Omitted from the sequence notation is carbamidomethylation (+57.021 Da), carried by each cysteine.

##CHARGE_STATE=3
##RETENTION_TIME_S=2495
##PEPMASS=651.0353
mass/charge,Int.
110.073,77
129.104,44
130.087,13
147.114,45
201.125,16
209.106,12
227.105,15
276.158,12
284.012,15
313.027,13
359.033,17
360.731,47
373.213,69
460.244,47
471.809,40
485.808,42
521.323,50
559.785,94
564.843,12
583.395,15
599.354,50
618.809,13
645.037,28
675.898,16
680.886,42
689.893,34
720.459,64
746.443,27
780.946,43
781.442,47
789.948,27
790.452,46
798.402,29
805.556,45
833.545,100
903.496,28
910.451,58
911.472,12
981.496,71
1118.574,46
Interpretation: RLLLSHIHASSYISPEK (confidence 99%)
Modified residues: none; Formula: C88H143N25O25; Mass error: +7.9 ppm; Intensity explained: 85%; From protein: Melanoma antigen preferentially expressed in tumors (PRAME, P78395); Location: 264-280; Organism: Homo sapiens; Observed mass: 1950.084 Da; Residues whose order the peaks leave open: R1-S5, S11-Y12
What each peak is:
| m/z | ion |
|---|---|
| 110.07 | immonium H |
| 129.10 | y1-H2O |
| 130.09 | y1-NH3 |
| 147.11 | y1 |
| 201.13 | int(LS) |
| 209.11 | int(HA) |
| 227.11 | int(PE) |
| 276.16 | y2 |
| 360.73 | b6²⁺ |
| 373.21 | y3 |
| 460.24 | y4 |
| 485.81 | b8²⁺ |
| 521.32 | b9²⁺ |
| 559.79 | y10²⁺ |
| 564.84 | b10²⁺ |
| 583.40 | b5 |
| 599.35 | b11-H2O²⁺ |
| 645.04 | parent-H2O³⁺ |
| 680.89 | b12-H2O²⁺ |
| 689.89 | b12²⁺ |
| 720.46 | b6 |
| 746.44 | b13²⁺ |
| 780.95 | b14-H2O²⁺ |
| 781.44 | b14-NH3²⁺ |
| 789.95 | b14²⁺ |
| 790.45 | b14²⁺ isotope |
| 833.55 | b7 |
| 910.45 | y8 |
| 981.50 | y9 |
| 1118.57 | y10 |

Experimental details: Sample: Homo sapiens. Digestion enzyme: trypsin. Fragmented by HCD.